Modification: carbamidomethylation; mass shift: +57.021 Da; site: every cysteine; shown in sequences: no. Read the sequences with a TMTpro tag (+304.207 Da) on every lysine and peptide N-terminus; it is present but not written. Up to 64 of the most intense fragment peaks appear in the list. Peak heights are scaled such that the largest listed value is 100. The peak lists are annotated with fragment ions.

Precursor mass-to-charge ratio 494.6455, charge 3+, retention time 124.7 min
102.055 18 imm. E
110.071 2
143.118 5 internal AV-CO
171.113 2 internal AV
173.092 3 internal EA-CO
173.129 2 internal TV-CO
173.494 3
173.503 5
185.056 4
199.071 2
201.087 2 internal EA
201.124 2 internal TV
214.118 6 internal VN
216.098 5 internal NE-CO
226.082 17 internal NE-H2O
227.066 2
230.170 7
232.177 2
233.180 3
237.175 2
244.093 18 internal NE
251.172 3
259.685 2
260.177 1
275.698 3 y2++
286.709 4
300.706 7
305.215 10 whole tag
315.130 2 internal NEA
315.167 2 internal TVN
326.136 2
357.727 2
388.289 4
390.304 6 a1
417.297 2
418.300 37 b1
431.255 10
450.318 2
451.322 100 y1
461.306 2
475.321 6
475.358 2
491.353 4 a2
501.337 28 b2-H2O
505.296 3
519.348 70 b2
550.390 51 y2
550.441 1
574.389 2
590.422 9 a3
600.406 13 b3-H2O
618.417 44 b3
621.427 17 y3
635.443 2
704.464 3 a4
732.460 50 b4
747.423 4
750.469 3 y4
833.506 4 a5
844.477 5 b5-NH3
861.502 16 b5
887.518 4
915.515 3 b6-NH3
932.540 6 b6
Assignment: LTVNEAVK
Confidence: 0.99
Mods: only the fixed ones
Calculated monoisotopic mass: 1480.9110 Da
Precursor error: +2.5 ppm
Share of listed intensity explained: 86%
Bond coverage: 7 of 7
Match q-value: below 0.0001
From protein: Plectin (Plec, Q9QXS1)
Protein positions: 2892-2899
Organism: Mus musculus
Neutral mass: 1480.915 Da

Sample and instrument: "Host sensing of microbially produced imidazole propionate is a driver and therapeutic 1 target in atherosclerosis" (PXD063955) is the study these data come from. The sample originates from Mus musculus. Protein cleavage by trypsin. Spectra were acquired by HCD fragmentation; the instrument was Orbitrap Fusion.